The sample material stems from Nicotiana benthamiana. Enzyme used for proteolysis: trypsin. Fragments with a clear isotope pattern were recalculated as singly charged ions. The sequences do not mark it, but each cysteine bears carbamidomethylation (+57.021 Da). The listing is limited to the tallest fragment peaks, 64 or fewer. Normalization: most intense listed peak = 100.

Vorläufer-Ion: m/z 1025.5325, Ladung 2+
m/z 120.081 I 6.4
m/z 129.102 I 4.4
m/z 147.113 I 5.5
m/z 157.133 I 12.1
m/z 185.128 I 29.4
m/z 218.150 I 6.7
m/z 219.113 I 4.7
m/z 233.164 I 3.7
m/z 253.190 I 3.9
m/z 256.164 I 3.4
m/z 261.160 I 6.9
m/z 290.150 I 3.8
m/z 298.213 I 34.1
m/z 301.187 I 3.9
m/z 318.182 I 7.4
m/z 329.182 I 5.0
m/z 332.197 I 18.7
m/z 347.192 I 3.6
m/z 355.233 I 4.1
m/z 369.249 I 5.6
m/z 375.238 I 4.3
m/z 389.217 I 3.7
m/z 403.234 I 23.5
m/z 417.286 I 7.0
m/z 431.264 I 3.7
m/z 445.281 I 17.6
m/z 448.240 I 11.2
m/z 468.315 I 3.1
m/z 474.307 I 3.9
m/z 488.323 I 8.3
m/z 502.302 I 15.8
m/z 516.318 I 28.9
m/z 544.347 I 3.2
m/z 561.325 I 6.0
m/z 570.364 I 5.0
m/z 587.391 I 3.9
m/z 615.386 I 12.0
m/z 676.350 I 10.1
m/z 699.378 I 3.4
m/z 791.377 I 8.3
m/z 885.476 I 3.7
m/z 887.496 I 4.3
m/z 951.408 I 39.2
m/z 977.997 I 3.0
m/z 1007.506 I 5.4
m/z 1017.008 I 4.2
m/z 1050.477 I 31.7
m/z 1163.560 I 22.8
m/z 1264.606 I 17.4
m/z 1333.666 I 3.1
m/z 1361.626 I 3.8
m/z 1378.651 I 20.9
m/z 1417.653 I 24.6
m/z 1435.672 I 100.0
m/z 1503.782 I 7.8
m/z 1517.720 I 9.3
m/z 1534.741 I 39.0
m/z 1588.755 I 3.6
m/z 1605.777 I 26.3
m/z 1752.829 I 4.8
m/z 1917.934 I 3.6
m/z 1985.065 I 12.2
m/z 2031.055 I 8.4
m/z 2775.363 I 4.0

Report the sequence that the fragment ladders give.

The 2+ precursor at m/z 1025.5325 corresponds to a neutral mass of 2049.050 Da.

y ladder, read from the C-terminal end, beginning with water plus a proton (19.018):
y1 147.113: +128.095 = K
y2 218.150: +71.037 = A
y3 347.192: +129.042 = E
y4 448.240: +101.048 = T
y5 561.325: +113.085 = L/I
y6 676.350: +115.025 = D
y7 791.377: +115.027 = D
y8 951.408: +160.031 = C(+57.02)
y9 1050.477: +99.069 = V
y10 1163.560: +113.083 = L/I
y11 1264.606: +101.046 = T
y12 1378.651: +114.045 = N
y13 1435.672: +57.021 = G
y14 1534.741: +99.069 = V
y15 1605.777: +71.036 = A
Taking the last y ion from MH+ leaves 444.28 = unidentified residues

b ions: N-terminus first, starting mass one proton (1.007):
b2 185.128: +184.121 = a gap that could be A + L/I
b3 298.213: +113.085 = L/I
b4 445.281: +147.068 = F
b5 516.318: +71.037 = A
b6 615.386: +99.068 = V
b(n) 887.496: +272.110 = unidentified residues

From these steps alone: <184.121>LFAVGNTLVCDDLTEAK. Any L could be I.

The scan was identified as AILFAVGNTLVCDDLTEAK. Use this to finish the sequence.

The gap of 184.121 is AI, calculated 184.121.
The peptide's calculated mass is 2049.045 Da.

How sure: 99%
Fragment annotation: 147.113 -> y1+, 218.150 -> y2+, 347.192 -> y3+, 448.240 -> y4+, 561.325 -> y5+, 676.350 -> y6+, 791.377 -> y7+, 951.408 -> y8+, 1050.477 -> y9+, 1163.560 -> y10+, 1264.606 -> y11+, 1378.651 -> y12+, 1435.672 -> y13+, 1534.741 -> y14+, 1605.777 -> y15+, 185.128 -> b2+, 298.213 -> b3+, 445.281 -> b4+, 516.318 -> b5+, 615.386 -> b6+, 887.496 -> b9+, 129.102 -> y1-H2O+, 329.182 -> y3-H2O+, 1361.626 -> y12-NH3+, 1417.653 -> y13-H2O+, 1517.720 -> y14-NH3+, 1588.755 -> y15-NH3+, 157.133 -> a2+, 417.286 -> a4+, 488.323 -> a5+, 587.391 -> a6+, 1017.008 -> prec-NH3++, 219.113 -> internal FA, 233.164 -> internal LF-CO, 261.160 -> internal LF, 318.182 -> internal FAV, 332.197 -> internal LFA, 431.264 -> internal LFAV, 120.081 -> immonium F